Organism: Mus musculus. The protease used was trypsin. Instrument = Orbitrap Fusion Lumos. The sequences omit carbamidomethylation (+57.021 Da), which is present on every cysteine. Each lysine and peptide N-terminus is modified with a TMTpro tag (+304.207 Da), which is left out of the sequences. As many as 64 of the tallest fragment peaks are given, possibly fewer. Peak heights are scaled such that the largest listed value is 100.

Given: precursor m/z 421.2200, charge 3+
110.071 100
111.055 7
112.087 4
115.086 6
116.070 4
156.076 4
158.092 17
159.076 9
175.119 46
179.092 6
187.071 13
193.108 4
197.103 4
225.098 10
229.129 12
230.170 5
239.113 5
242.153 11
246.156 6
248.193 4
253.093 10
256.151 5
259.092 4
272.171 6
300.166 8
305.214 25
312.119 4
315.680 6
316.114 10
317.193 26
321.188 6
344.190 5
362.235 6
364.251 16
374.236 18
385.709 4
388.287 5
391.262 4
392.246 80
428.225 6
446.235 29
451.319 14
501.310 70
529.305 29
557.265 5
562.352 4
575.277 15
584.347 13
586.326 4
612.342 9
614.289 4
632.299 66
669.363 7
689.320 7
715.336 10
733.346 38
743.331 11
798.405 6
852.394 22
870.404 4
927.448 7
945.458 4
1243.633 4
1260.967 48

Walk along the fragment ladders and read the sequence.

With m/z 421.2200 and charge 3+, the precursor has a neutral mass of 1260.638 Da.

For the y series, read from the C-terminus and start from water plus a proton (19.018):
y1 175.119: +156.101 = R
y2 246.156: +71.037 = A
y3 317.193: +71.037 = A
y4 446.235: +129.042 = E
y5 575.277: +129.042 = E
y6 632.299: +57.022 = G
y7 733.346: +101.047 = T
y8 870.404: +137.058 = H
Step from the last y ion to MH+: 391.24 = S with the terminal +304.21

Reading from the N-terminal end, the b series starts at a proton (1.007):
b1 392.246: +391.239 = S with the terminal +304.21
b2 529.305: +137.059 = H
b 945.458: +416.153 = a stretch of undetermined residues
Last b ion to MH+ minus water: 298.18 = a stretch of undetermined residues

The matched sequence, SHTGEEAAR, has a theoretical mass of 1260.638 Da.

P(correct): 99%
Interpreted peaks:
  175.119 y1
  246.156 y2
  317.193 y3
  446.235 y4
  575.277 y5
  632.299 y6
  733.346 y7
  870.404 y8
  392.246 b1
  529.305 b2
  315.680 b3²⁺
  344.190 b4²⁺
  945.458 b6
  158.092 y1-NH3
  229.129 y2-NH3
  300.166 y3-NH3
  428.225 y4-H2O
  557.265 y5-H2O
  614.289 y6-H2O
  715.336 y7-H2O
  852.394 y8-H2O
  256.151 b2-H2O²⁺
  612.342 b3-H2O
  669.363 b4-H2O
  798.405 b5-H2O
  927.448 b6-H2O
  364.251 a1
  501.310 a2
  159.076 int. TG
  187.071 int. GE
  239.113 int. HT
  259.092 int. EE
  316.114 int. GEE
  110.071 Imm-H
  112.087 Imm-R-NH3
  305.214 whole tag